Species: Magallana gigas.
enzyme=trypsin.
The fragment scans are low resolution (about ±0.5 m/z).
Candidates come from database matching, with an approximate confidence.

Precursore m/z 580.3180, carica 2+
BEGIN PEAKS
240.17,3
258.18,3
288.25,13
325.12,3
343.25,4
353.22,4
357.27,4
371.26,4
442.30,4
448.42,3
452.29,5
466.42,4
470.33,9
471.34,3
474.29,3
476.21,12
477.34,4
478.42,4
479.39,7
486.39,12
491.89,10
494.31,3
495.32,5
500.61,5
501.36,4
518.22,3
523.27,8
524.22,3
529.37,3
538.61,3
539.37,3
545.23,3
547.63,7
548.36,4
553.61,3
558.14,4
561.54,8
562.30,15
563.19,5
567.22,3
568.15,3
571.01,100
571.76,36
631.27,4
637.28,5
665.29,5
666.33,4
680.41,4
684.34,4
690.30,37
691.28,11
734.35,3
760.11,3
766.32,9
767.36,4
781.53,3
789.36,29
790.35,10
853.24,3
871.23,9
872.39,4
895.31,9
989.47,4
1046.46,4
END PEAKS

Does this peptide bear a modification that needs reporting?
Negative.

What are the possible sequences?
IGSLVDVNQSK
Certainty: 0.99

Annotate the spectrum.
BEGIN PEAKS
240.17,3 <b3-H2O>
258.18,3 <b3>
288.25,13 <y5(2+)>
325.12,3 <?>
343.25,4 <a4>
353.22,4 <b4-H2O>
357.27,4 <?>
371.26,4 <b4>
442.30,4 <?>
448.42,3 <?>
452.29,5 <b5-H2O>
466.42,4 <?>
470.33,9 <b5>
471.34,3 <b5 iso1>
474.29,3 <?>
476.21,12 <y4>
477.34,4 <y4 iso1>
478.42,4 <?>
479.39,7 <?>
486.39,12 <y9-H2O(2+)>
491.89,10 <?>
494.31,3 <?>
495.32,5 <?>
500.61,5 <?>
501.36,4 <?>
518.22,3 <?>
523.27,8 <?>
524.22,3 <?>
529.37,3 <?>
538.61,3 <?>
539.37,3 <?>
545.23,3 <?>
547.63,7 <?>
548.36,4 <?>
553.61,3 <?>
558.14,4 <?>
561.54,8 <?>
562.30,15 <?>
563.19,5 <?>
567.22,3 <b6-H2O>
568.15,3 <?>
571.01,100 <p-H2O(2+)>
571.76,36 <?>
631.27,4 <?>
637.28,5 <?>
665.29,5 <?>
666.33,4 <?>
680.41,4 <?>
684.34,4 <b7>
690.30,37 <y6>
691.28,11 <y6 iso1>
734.35,3 <?>
760.11,3 <?>
766.32,9 <?>
767.36,4 <?>
781.53,3 <b8-NH3>
789.36,29 <y7>
790.35,10 <y7 iso1>
853.24,3 <?>
871.23,9 <?>
872.39,4 <?>
895.31,9 <?>
989.47,4 <y9>
1046.46,4 <y10>
END PEAKS